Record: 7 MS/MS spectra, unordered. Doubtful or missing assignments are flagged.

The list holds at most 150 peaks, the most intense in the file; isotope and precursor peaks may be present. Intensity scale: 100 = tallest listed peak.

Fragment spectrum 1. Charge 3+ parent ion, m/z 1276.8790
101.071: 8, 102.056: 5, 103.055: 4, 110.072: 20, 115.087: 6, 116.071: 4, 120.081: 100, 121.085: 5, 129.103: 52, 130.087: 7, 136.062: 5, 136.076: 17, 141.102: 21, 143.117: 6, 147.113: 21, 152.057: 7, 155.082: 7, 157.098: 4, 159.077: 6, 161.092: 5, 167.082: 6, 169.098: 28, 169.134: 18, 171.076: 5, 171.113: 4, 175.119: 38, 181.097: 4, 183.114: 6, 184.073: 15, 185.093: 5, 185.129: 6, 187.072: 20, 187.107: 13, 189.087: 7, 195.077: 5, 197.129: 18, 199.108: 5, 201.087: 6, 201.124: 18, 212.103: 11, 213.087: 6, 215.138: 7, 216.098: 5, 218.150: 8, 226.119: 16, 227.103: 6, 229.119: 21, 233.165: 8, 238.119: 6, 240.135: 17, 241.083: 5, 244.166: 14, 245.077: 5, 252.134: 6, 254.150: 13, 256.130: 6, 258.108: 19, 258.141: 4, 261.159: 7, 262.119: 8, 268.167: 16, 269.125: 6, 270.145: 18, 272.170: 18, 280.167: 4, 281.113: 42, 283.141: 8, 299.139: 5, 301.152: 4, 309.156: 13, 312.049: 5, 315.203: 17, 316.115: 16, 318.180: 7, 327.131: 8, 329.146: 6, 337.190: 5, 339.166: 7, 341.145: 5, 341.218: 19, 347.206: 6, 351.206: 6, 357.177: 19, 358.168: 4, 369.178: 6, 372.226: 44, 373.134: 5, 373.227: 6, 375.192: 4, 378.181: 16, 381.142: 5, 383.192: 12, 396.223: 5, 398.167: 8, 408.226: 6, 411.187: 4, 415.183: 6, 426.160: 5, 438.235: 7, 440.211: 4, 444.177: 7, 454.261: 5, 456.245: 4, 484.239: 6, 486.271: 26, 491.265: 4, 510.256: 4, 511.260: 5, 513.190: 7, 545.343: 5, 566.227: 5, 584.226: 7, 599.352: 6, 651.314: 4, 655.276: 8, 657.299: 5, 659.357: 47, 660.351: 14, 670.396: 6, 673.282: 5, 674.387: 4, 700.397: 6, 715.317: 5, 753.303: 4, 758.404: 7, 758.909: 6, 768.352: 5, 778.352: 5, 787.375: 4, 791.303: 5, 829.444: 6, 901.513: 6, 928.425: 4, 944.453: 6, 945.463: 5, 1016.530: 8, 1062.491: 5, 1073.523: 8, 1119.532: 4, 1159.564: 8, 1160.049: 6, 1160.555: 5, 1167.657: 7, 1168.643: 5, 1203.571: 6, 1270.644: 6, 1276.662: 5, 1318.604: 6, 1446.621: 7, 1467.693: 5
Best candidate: LSAGEADAAPFSENGPAGDDLS(ph)DLEDEEDETLNGPAK via the M+2 peak - weak, 45%; or LSAGEADAAPFS(ph)ENGPAGDDLSDLEDEEDETLNGPAK via the M+2 peak - very weak, 30%; or LSAGEADAAPFS(ph)EN(deam)GPAGDDLSDLEDEEDETLNGPAK via the M+1 peak - very weak, 10%
From protein: Cleavage and polyadenylation specificity factor subunit 2 (NCU06869, V5IKS7)
Assigned peaks for the first candidate:
  102.056 immonium E
  120.081 immonium F
  121.085 immonium F iso1
  129.103 y1-H2O+
  130.087 y1-NH3+
  147.113 y1+
  183.114 b2-H2O+
  201.124 b2+
  216.098 internal SAG
  218.150 y2+
  226.119 internal GPA
  240.135 internal AAP
  244.166 a3+
  254.150 b3-H2O+
  258.108 internal AGE
  269.125 internal NGP
  283.141 internal GPAG
  315.203 y3+
  316.115 internal EAD
  329.146 internal AGEA
  341.145 internal PAGD
  372.226 y4+
  373.134 internal GEAD
  373.227 y4+ iso1
  398.167 internal ENGP
  440.211 b5-H2O+
  486.271 y5+
  511.260 b6-H2O+
  599.352 y6+
  700.397 y7+
  715.317 b8+
  768.352 b9-H2O+
  829.444 y8+
  1073.523 y10+
  1446.621 y13+

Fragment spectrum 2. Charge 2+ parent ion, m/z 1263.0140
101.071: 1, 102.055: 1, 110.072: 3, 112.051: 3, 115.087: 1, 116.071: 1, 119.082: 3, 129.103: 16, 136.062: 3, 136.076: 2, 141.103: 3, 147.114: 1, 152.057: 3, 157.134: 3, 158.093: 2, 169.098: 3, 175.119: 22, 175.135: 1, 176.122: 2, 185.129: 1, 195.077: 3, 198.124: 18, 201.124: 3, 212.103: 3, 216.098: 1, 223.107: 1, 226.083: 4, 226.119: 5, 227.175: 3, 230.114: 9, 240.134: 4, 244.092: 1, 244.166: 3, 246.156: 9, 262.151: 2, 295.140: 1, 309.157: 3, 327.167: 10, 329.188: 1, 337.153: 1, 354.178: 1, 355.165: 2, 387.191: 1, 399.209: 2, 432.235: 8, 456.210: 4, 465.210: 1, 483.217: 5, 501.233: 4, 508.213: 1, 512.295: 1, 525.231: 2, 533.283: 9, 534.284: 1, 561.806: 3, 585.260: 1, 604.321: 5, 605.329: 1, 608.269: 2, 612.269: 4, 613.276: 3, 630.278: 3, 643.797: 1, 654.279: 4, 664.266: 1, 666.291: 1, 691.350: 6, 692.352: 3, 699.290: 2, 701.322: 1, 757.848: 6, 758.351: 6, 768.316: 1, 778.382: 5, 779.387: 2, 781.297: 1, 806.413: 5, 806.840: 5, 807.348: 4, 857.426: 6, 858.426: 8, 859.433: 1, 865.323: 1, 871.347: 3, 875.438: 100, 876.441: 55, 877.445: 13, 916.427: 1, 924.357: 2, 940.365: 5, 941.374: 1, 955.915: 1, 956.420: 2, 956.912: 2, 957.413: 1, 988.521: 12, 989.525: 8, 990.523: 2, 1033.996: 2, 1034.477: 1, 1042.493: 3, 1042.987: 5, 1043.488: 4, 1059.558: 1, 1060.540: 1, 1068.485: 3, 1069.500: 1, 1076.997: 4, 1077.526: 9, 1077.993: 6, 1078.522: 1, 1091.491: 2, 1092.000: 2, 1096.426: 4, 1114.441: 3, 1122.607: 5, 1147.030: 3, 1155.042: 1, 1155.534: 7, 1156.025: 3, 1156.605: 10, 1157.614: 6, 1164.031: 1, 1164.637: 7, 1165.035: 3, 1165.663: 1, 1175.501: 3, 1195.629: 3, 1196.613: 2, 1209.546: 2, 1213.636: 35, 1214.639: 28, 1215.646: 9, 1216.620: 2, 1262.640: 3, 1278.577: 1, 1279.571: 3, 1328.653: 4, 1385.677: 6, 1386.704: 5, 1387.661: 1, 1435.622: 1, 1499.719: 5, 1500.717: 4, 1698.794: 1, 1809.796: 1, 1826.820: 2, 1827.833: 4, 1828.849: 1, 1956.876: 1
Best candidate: S(ph)SSKEES(ph)ENGDGPALPSSATWAR via the M+2 peak - weak, 60%; or SSS(ph)KEES(ph)ENGDGPALPSSATWAR via the M+2 peak - very weak, 20%; or SS(ph)SKEES(ph)ENGDGPALPSSATWAR via the M+2 peak - very weak, 15%
The site of the modification is ambiguous.
From protein: General negative regulator of transcription subunit 4 (NCU04073, Q7RZE6)
Assigned peaks for the first candidate:
  102.055 immonium E
  141.103 internal PA-CO
  157.134 internal AL-CO
  158.093 y1-NH3+
  169.098 internal PA
  175.119 y1+
  176.122 y1+ iso1
  185.129 internal AL
  226.119 internal GPA
  244.092 b3-H3PO4+
  246.156 y2+
  432.235 y3+
  501.233 b5-H3PO4+
  533.283 y4+
  534.284 y4+ iso1
  604.321 y5+
  605.329 y5+ iso1
  630.278 b6-H3PO4+
  691.350 y6+
  692.352 y6+ iso1
  778.382 y7+
  779.387 y7+ iso1
  857.426 y8-H2O+
  858.426 y8-H2O+ iso1
  859.433 y8-H2O+ iso2
  875.438 y8+
  876.441 y8+ iso1
  877.445 y8+ iso2
  988.521 y9+
  989.525 y9+ iso1
  990.523 y9+ iso2
  1042.493 y20-H3PO4++
  1042.987 y20-H3PO4++ iso1
  1043.488 y20-H3PO4++ iso2
  1059.558 y10+
  1091.491 y20++
  1092.000 y20++ iso1
  1156.605 y11+
  1157.614 y11+ iso1
  1195.629 y12-H2O+
  1196.613 y12-NH3+
  1213.636 y12+
  1214.639 y12+ iso1
  1215.646 y12+ iso2
  1328.653 y13+
  1385.677 y14+
  1499.719 y15+
  1500.717 y15+ iso1
  1826.820 y18-H3PO4+
  1827.833 y18-H3PO4+ iso1
  1828.849 y18-H3PO4+ iso2

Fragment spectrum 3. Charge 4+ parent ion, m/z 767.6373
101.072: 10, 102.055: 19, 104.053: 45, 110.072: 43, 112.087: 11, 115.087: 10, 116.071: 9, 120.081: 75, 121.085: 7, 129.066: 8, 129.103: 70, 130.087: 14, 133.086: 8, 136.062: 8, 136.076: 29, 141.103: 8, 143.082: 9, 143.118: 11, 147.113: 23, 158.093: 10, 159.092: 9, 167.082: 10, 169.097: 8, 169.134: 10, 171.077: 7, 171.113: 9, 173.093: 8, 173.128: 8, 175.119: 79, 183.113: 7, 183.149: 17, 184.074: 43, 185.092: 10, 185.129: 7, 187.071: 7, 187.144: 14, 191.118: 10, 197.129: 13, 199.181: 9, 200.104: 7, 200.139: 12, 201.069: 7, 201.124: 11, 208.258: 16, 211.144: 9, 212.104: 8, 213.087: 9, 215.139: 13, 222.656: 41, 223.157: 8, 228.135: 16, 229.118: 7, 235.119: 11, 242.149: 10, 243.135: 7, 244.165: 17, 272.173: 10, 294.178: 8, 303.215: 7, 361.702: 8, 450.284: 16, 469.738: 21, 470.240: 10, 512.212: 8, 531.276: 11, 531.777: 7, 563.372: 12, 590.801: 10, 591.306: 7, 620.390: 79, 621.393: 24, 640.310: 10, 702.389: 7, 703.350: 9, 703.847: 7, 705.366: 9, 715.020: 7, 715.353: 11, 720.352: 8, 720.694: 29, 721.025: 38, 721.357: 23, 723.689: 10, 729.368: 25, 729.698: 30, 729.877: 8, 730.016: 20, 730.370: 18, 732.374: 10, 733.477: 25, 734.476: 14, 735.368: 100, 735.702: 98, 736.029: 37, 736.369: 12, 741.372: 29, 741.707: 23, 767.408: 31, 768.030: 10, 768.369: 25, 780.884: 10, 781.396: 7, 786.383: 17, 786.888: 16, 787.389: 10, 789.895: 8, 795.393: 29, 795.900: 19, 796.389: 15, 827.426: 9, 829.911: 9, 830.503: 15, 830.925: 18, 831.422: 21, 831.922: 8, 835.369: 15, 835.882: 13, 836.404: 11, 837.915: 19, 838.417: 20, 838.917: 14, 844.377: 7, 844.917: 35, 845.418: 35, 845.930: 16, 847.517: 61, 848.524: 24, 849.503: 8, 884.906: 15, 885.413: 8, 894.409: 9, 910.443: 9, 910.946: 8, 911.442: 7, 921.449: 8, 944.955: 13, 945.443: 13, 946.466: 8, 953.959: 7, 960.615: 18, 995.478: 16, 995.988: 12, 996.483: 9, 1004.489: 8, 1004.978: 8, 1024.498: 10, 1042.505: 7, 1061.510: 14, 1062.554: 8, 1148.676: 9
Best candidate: DDGPVRPSSRGPTT(ph)PSVMSTLNLGLFKR via the M+2 peak - weak, 40%; or DDGPVRPS(ph)SRGPTTPSVMSTLNLGLFKR via the M+2 peak - very weak, 15%; or DDGPVRPSS(ph)RGPTTPSVMSTLNLGLFKR via the M+2 peak - very weak, 15%; or DDGPVRPSSRGPT(ph)TPSVMSTLNLGLFKR via the M+2 peak - very weak, 10%
The site of the modification is ambiguous.
From protein: Uncharacterized protein (NCU00110, Q7RYL8)
Assigned peaks for the first candidate:
  104.053 immonium M
  112.087 immonium R-NH3
  120.081 immonium F
  121.085 immonium F iso1
  158.093 y1-NH3+
  175.119 y1+
  303.215 y2+
  450.284 y3+
  563.372 y4+
  620.390 y5+
  621.393 y5+ iso1
  640.310 b6+
  703.350 b14-H3PO4++
  703.847 b14-H3PO4++ iso1
  733.477 y6+
  734.476 y6+ iso1
  795.393 b16-H3PO4++
  795.900 b16-H3PO4++ iso1
  830.503 y7-NH3+
  835.369 b16-H2O++
  844.377 b16++
  844.917 b17-H3PO4++
  845.418 b17-H3PO4++ iso1
  847.517 y7+
  848.524 y7+ iso1
  884.906 b17-H2O++
  885.413 b17-H2O++ iso1
  894.409 b9-NH3+
  910.443 b18-H3PO4++
  910.946 b18-H3PO4++ iso1
  911.442 b18-H3PO4++ iso2
  953.959 b19-H3PO4++
  960.615 y8+
  1004.489 b20-H3PO4++
  1148.676 y10+

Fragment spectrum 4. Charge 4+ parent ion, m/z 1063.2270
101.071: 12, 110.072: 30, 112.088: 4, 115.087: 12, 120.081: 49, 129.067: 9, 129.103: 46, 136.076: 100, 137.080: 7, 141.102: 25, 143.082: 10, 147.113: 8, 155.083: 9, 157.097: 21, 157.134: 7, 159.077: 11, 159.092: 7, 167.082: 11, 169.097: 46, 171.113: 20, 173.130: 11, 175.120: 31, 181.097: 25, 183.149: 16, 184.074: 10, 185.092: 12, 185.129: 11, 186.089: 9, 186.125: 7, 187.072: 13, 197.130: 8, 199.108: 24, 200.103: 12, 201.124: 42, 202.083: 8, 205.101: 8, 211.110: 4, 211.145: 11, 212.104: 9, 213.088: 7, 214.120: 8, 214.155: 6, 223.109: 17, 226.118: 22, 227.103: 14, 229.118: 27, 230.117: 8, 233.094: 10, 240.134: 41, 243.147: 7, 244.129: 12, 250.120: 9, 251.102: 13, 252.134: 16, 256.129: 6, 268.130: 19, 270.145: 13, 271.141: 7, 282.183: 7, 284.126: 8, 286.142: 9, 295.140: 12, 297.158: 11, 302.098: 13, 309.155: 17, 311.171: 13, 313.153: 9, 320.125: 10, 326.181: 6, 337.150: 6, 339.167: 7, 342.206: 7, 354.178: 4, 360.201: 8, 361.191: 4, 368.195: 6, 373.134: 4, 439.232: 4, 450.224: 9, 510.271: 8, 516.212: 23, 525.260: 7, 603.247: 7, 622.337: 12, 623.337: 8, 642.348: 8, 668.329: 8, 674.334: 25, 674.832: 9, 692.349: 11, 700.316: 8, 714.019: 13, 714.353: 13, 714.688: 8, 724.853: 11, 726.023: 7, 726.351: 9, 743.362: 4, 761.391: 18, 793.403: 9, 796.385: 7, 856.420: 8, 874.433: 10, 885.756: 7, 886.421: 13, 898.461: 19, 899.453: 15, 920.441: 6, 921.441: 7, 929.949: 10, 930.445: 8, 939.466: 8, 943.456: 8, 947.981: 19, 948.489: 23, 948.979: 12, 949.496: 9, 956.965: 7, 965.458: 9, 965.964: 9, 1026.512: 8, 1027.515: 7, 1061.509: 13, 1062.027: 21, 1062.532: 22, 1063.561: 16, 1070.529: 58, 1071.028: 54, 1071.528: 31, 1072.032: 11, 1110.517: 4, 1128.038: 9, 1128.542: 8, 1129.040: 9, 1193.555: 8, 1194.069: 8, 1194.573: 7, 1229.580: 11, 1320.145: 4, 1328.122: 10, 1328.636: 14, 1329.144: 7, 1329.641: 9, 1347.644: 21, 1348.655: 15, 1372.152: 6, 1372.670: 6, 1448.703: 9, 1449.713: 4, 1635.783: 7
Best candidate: GVSYSPTSLGEDAYS(ph)PTAMDPIASHWTPSHQHSNSLGQR via the M+1 peak - very weak, 35%; or GVSYS(ph)PTSLGEDAYSPTAMDPIASHWTPSHQHSNSLGQR via the M+1 peak - very weak, 20%; or GVSYSPTSLGEDAY(ph)SPTAMDPIASHWTPSHQHSNSLGQR via the M+1 peak - very weak, 10%; or GVSYSPTS(ph)LGEDAYSPTAMDPIASHWTPSHQHSNSLGQR via the M+1 peak - very weak, 10%
The site of the modification is ambiguous.
Assigned peaks for the first candidate:
  101.071 immonium Q
  110.072 immonium H
  112.088 immonium R-NH3
  129.103 a2+
  136.076 immonium Y
  137.080 immonium Y iso1
  157.097 b2+
  159.092 immonium W
  175.120 y1+
  226.118 b3-H2O+
  244.129 b3+
  252.134 internal PTA-H2O
  268.130 internal SPT-H2O
  270.145 internal PTA
  282.183 internal PIA
  286.142 internal SPT
  302.098 internal GED
  360.201 y3+
  373.134 internal GEDA
  516.212 internal PTAMD
  674.334 y12++
  674.832 y12++ iso1
  692.349 internal PIASHW
  714.019 y19+++
  714.353 y19+++ iso1
  714.688 y19+++ iso2
  724.853 y13++
  761.391 y7+
  874.433 b9-H2O+
  885.756 y24+++
  886.421 y15++
  898.461 y8+
  921.441 y16-NH3++
  929.949 y16++
  930.445 y16++ iso1
  965.458 y17++
  965.964 y17++ iso1
  1026.512 y9+
  1027.515 y9+ iso1
  1061.509 y19-H2O++
  1070.529 y19++
  1071.028 y19++ iso1
  1071.528 y19++ iso2
  1072.032 y19++ iso3
  1128.038 y20++
  1128.542 y20++ iso1
  1129.040 y20++ iso2
  1328.122 y24++
  1347.644 y12+
  1348.655 y12+ iso1
  1448.703 y13+
  1449.713 y13+ iso1

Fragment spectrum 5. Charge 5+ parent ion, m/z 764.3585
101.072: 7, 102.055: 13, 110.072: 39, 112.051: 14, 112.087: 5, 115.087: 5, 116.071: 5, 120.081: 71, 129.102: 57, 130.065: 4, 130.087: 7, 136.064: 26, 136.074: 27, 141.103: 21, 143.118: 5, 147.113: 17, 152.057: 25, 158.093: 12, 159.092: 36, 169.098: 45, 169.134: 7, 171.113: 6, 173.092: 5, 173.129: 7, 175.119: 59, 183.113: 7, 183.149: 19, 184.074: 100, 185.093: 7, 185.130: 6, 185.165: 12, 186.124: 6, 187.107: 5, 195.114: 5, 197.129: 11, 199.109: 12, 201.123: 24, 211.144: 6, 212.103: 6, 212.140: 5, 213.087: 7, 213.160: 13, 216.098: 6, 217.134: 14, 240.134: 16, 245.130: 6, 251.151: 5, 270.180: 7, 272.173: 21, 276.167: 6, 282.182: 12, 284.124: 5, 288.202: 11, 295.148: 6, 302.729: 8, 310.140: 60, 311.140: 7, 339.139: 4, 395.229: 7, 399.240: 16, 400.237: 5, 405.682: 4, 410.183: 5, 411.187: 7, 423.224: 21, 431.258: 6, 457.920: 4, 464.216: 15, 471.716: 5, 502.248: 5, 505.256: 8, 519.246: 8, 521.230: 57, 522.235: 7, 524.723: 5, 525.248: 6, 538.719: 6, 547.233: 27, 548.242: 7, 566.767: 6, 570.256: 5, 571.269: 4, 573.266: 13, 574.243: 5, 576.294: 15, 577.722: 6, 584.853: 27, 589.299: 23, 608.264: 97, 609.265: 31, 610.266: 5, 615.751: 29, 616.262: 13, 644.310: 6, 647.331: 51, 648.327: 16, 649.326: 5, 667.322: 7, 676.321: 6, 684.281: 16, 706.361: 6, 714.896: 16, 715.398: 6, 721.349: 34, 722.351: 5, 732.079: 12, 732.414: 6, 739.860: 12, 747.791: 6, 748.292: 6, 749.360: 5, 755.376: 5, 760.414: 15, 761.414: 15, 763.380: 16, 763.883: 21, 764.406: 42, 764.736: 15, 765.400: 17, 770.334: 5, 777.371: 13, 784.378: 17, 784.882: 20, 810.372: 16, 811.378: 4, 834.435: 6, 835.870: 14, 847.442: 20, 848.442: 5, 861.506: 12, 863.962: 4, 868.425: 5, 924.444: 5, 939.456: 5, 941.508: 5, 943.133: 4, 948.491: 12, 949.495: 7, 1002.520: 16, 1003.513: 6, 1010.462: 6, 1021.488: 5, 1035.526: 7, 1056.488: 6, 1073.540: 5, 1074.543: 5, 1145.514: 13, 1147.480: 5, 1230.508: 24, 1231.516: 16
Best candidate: SNHAHPPS(ph)PAATPPDLPADFEIHTYAPALLSGSSDR via the M+1 peak - moderate, 80%; or S(ph)NHAHPPSPAATPPDLPADFEIHTYAPALLSGSSDR via the M+1 peak - very weak, 10%
The site of the modification is ambiguous.
From protein: SET-4 (set-4, Q7RZ84)
Assigned peaks for the first candidate:
  102.055 immonium E
  110.072 immonium H
  112.087 immonium R-NH3
  120.081 immonium F
  136.074 immonium Y
  158.093 y1-NH3+
  175.119 y1+
  184.074 b2-H2O+
  240.134 internal PAA
  282.182 internal LPA
  284.124 internal PAD
  310.140 internal PPD
  311.140 internal PPD iso1
  339.139 b3+
  405.682 b8-H3PO4++
  410.183 b4+
  411.187 internal TPPD
  423.224 internal PPDL
  464.216 y4+
  519.246 a5+
  521.230 y5+
  522.235 y5+ iso1
  525.248 b11-H3PO4++
  538.719 b10++
  547.233 b5+
  574.243 b11++
  608.264 y6+
  609.265 y6+ iso1
  610.266 y6+ iso2
  615.751 b12-H2O++
  721.349 y7+
  722.351 y7+ iso1
  770.334 b15-H2O++
  810.372 b8-H3PO4+
  811.378 b8-H3PO4+ iso1
  834.435 y8+
  835.870 b16++
  1002.520 y10+
  1147.480 b11+
  1230.508 b12-H2O+
  1231.516 b12-H2O+ iso1

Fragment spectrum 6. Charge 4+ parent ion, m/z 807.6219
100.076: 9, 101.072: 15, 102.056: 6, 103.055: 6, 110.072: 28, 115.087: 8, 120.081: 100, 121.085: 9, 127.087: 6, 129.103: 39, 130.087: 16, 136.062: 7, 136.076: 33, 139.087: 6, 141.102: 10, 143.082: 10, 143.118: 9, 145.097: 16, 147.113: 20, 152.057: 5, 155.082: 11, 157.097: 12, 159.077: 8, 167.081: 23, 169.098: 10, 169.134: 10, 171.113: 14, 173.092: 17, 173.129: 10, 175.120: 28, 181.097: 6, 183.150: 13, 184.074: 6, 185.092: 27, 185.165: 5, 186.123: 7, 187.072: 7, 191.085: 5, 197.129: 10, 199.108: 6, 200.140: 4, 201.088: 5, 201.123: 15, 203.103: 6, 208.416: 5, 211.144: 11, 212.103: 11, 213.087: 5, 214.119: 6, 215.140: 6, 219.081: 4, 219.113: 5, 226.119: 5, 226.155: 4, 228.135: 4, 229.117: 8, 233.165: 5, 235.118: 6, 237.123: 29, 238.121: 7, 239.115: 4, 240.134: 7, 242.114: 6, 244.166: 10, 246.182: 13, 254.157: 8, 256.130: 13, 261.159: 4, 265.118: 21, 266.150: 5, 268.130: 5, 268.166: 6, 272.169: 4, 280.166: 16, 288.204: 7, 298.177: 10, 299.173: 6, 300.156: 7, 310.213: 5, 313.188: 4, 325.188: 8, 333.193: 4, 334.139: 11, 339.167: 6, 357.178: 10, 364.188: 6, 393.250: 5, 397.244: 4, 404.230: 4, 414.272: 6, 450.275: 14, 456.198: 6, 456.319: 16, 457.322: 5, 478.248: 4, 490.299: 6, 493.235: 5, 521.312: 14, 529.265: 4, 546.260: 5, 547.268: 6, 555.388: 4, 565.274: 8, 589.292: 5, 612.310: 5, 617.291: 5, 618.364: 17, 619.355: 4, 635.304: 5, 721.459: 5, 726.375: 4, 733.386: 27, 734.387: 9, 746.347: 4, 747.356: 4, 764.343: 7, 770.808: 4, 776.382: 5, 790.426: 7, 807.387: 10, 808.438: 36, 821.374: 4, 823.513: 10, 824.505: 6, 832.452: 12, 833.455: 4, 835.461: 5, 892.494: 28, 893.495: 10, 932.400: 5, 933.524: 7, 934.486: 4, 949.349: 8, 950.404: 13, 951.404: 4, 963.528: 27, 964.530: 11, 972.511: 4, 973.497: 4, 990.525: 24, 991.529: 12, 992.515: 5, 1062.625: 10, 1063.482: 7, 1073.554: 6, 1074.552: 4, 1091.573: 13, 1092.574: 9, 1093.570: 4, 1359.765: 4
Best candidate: ATTTATPPHNDS(ph)ADDLFADLTGTVDQTTIR via the M+2 peak - weak, 45%; or ATTTAT(ph)PPHNDSADDLFADLTGTVDQTTIR via the M+2 peak - very weak, 35%
The site of the modification is ambiguous.
Assigned peaks for the first candidate:
  101.072 immonium Q
  110.072 immonium H
  120.081 immonium F
  121.085 immonium F iso1
  145.097 a2+
  155.082 b2-H2O+
  173.092 b2+
  175.120 y1+
  186.123 y3-H2O++
  256.130 b3-H2O+
  288.204 y2+
  300.156 internal ADL
  334.139 internal FAD
  357.178 b4-H2O+
  490.299 y4+
  529.265 b6-H2O+
  547.268 b6+
  618.364 y5+
  733.386 y6+
  734.387 y6+ iso1
  832.452 y7+
  833.455 y7+ iso1
  972.511 y9-H2O+
  973.497 y9-NH3+
  990.525 y9+
  991.529 y9+ iso1
  1073.554 y10-H2O+
  1074.552 y10-H2O+ iso1
  1091.573 y10+
  1092.574 y10+ iso1
  1093.570 y10+ iso2

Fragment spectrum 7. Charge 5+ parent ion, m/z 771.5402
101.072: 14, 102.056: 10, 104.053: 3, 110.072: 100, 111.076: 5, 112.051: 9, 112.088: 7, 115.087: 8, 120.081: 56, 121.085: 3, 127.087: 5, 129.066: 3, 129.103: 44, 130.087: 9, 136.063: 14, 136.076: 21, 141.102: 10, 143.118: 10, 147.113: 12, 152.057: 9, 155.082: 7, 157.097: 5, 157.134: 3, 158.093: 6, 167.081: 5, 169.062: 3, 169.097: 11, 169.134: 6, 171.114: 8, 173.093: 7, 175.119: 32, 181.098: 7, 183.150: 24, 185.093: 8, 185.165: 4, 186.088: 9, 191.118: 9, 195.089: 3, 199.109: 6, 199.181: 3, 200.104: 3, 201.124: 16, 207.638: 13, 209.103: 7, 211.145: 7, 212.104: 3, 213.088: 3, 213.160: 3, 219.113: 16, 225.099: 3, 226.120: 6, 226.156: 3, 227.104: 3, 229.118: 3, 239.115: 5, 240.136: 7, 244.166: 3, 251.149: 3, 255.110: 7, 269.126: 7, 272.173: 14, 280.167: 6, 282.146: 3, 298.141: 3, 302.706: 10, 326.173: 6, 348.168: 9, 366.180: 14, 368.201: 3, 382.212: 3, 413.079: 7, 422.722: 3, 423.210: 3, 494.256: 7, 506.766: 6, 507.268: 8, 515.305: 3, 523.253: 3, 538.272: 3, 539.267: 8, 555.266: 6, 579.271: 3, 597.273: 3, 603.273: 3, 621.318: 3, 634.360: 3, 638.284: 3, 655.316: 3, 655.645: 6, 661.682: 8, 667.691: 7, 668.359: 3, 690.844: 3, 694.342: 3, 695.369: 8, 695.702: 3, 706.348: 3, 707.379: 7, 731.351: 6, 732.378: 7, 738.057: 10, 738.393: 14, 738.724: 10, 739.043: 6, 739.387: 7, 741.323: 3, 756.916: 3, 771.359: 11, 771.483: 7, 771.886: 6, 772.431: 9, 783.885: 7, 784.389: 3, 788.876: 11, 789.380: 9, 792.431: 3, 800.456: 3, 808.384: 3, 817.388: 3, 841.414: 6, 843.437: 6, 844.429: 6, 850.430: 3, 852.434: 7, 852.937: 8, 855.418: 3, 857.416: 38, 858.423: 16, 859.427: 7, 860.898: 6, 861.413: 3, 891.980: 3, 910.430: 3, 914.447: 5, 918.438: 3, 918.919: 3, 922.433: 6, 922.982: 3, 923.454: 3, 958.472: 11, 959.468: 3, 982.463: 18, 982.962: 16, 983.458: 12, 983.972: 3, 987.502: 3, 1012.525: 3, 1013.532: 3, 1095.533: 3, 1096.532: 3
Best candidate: DIHGSSPIDHTDVEHS(ph)PIDSGPPSAEHTPTTYGYR via the M+1 peak - moderate, 80%
Assigned peaks:
  102.056 immonium E
  110.072 immonium H
  111.076 immonium H iso1
  112.088 immonium R-NH3
  136.076 immonium Y
  158.093 y1-NH3+
  175.119 y1+
  201.124 a2+
  212.104 b4++
  229.118 b2+
  282.146 internal PPS
  326.173 internal PID
  348.168 b3-H2O+
  366.180 b3+
  539.267 y9-H2O++
  597.273 b6+
  638.284 b12++
  731.351 y13-H2O++
  788.876 y14++
  789.380 y14++ iso1
  808.384 y15-H2O++
  817.388 y15++
  857.416 y7+
  858.423 y7+ iso1
  859.427 y7+ iso2
  860.898 y16++
  922.433 b9+
  958.472 y8+
  959.468 y8+ iso1
  1095.533 y9+
  1096.532 y9+ iso1

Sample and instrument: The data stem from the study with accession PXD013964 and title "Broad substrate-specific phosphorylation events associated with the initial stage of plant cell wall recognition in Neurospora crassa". The sample analysed here came from Neurospora crassa. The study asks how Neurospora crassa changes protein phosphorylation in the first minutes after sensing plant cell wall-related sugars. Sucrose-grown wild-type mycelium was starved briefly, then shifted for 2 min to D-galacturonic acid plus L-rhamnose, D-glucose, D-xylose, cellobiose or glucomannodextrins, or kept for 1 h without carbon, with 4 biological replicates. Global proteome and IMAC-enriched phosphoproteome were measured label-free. Protease for the digest: trypsin. Instrument | Q Exactive.